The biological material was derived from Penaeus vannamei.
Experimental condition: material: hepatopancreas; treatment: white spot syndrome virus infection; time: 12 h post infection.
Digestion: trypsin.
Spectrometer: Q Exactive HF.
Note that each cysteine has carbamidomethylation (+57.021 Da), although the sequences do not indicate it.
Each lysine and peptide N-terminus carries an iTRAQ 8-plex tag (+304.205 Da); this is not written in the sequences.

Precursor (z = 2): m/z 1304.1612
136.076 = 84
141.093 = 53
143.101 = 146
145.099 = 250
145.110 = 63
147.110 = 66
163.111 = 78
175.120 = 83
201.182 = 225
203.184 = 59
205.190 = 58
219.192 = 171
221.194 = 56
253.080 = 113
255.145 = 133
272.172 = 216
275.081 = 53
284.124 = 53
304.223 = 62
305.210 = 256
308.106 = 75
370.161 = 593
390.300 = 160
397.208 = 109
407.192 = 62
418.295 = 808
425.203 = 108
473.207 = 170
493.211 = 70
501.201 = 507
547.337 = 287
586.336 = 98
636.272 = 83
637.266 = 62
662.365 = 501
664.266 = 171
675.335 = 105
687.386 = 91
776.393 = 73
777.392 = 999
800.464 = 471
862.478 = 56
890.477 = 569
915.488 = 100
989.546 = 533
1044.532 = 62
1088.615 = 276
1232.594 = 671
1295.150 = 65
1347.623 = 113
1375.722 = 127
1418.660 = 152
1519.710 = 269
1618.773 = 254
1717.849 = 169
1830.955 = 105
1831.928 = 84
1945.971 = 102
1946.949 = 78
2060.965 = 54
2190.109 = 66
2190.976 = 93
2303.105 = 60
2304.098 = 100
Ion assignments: 175.120 [y1], 255.145 [y2-NH3], 272.172 [y2], 390.300 [a1], 418.295 [b1], 547.337 [b2], 586.336 [y6], 662.365 [b3], 687.386 [y7], 777.392 [b4], 800.464 [y8], 862.478 [a5], 890.477 [b5], 915.488 [y9], 989.546 [b6], 1044.532 [y10], 1088.615 [b7], 1232.594 [y12], 1295.150 [parent-H2O^2], 1347.623 [y13], 1375.722 [b10], 1418.660 [y14], 1519.710 [y15], 1618.773 [y16], 1717.849 [y17], 1945.971 [y19], 2060.965 [y20]
Likeliest peptide: IEDDIVVTAN[Deamidated]GMEDLTGGSIPR, 99%
Modified residues: deamidation on N10
Calculated mass: 2606.3052 Da
Error: +1.0 ppm
Share of listed intensity explained: 62%
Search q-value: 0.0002
Protein match: Peptidase M24 domain-containing protein (C7M84_016421, A0A423SMZ4)
Location: 317-338
Organism: Penaeus vannamei
Neutral mass: 2606.308 Da
Residues whose order the peaks leave open: G11-M12, G17-I20